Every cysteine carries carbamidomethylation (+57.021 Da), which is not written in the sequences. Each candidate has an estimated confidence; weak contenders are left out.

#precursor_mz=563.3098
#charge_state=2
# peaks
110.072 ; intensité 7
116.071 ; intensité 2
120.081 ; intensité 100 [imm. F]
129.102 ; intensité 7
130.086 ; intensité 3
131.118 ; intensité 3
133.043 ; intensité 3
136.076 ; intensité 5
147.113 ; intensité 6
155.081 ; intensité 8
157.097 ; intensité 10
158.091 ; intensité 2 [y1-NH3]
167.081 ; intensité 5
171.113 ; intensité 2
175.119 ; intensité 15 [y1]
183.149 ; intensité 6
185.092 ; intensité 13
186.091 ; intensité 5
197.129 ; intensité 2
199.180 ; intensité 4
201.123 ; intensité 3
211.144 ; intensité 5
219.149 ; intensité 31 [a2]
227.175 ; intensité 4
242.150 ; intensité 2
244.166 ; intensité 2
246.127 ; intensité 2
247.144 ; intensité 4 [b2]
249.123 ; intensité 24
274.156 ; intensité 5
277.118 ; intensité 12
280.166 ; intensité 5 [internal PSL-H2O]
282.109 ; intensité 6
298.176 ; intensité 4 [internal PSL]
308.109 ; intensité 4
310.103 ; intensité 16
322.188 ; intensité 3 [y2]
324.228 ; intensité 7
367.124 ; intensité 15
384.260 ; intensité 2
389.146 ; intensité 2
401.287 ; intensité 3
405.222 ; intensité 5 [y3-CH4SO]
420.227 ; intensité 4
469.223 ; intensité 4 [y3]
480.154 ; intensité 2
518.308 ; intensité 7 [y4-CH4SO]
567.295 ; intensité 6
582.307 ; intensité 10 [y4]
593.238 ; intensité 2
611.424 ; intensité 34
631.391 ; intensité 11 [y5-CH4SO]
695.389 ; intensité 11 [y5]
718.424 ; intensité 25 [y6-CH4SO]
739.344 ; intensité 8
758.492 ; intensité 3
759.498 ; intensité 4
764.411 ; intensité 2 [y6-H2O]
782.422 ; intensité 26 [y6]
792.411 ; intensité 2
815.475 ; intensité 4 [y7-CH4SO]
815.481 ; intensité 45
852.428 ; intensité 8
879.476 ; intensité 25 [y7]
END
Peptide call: FVPSLLM[+15.9949]FR (99%)
Modified residues: oxidation on M7
Molecular formula: C54H84N12O12S
Theoretical neutral mass: 1124.6052 Da
Precursor mass error: -0.2 ppm
Explained intensity: 48%
Cleavages seen: 7 of 8
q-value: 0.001
Residues whose order the peaks leave open: F1-V2

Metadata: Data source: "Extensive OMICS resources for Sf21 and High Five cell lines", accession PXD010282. Species in the dataset: Spodoptera frugiperda and Trichoplusia ni. Sample conditions: strain: Sf21; material: cells; extract: tryptic peptides, high pH reversed-phase prefractionated; method: MaxQuant Andromeda peak list, HCD FTMS. For digestion, trypsin was used. Peaks come from MaxQuant's processed lists, in which most multiply charged fragments are given as 1+.